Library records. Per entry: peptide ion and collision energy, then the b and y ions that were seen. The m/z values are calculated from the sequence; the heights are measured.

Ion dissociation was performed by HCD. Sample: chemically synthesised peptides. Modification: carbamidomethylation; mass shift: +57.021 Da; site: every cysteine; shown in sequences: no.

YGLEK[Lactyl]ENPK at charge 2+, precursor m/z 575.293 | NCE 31
147.113 / 100 "y1" | 986.515 / 68 "y8" | 221.092 / 58 "b2" | 816.410 / 51 "y6" | 244.166 / 49 "y2" |
687.367 / 46 "y5" | 487.251 / 38 "y4" | 358.208 / 21 "y3" | 929.494 / 18 "y7" | 465.251 / 10 "y7(2+)" |
663.335 / 4 "b5" | 792.377 / 3 "b6" | 463.219 / 2 "b4" | 453.714 / 2 "b7(2+)" | 493.761 / 1 "y8(2+)" |
502.240 / 1 "b8(2+)"

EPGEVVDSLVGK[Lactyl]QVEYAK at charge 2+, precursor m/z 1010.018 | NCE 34
147.113 / 100 "y1" | 813.362 / 81 "b8" | 994.520 / 69 "y8" | 227.103 / 55 "b2" | 218.150 / 45 "y2" |
1408.732 / 42 "y12" | 510.256 / 31 "y4" | 381.213 / 28 "y3" | 284.124 / 25 "b3" | 1093.589 / 22 "y9" |
609.324 / 21 "y5" | 1293.705 / 18 "y11"

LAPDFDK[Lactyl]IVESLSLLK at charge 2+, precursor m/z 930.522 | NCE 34
888.540 / 100 "y8" | 147.113 / 71 "y1" | 185.128 / 66 "b2" | 1001.624 / 54 "y9" | 260.197 / 37 "y2" |
789.472 / 36 "y7" | 1316.767 / 35 "y11" | 660.429 / 32 "y6" | 1463.836 / 32 "y12" | 1201.740 / 30 "y10" |
460.313 / 28 "y4" | 838.461 / 26 "y14(2+)" | 1578.863 / 18 "y13" | 573.397 / 18 "y5" | 373.281 / 13 "y3" |
1675.915 / 12 "y14"

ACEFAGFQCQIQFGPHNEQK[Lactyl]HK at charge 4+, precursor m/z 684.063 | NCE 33
647.320 / 100 "y10(2+)" | 767.892 / 90 "y12(2+)" | 1146.565 / 67 "y9" | 573.786 / 57 "y9(2+)" | 1293.633 / 50 "y10" |
284.172 / 45 "y2" | 855.432 / 38 "y6" | 711.350 / 38 "y11(2+)" | 545.275 / 38 "y8(2+)" | 1089.544 / 31 "y8" |
147.113 / 26 "y1" | 496.749 / 25 "y7(2+)" | 636.245 / 19 "b6" | 992.491 / 17 "y7" | 484.288 / 17 "y3" |
612.346 / 11 "y4" | 741.389 / 11 "y5" | 831.921 / 10 "y13(2+)" | 1534.776 / 9 "y12"

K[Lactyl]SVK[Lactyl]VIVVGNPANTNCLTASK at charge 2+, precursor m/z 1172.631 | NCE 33
387.224 / 100 "b3" | 587.340 / 57 "b4" | 686.408 / 37 "b5" | 288.155 / 28 "b2" | 406.230 / 22 "y4" |
1347.632 / 18 "y13" | 799.492 / 15 "b6" | 305.182 / 12 "y3" | 898.561 / 10 "b7" | 234.145 / 10 "y2" |
519.314 / 8 "y5" | 147.113 / 3 "y1"

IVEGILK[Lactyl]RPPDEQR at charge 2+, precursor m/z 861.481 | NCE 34
1290.742 / 100 "b11" | 432.220 / 80 "y3" | 303.178 / 78 "y2" | 175.119 / 68 "y1" | 741.353 / 57 "y6" |
690.883 / 47 "y11(2+)" | 1419.784 / 42 "b12" | 981.609 / 31 "b8" | 213.160 / 28 "b2" | 399.224 / 13 "b4" |
512.308 / 13 "b5" | 1547.843 / 12 "b13"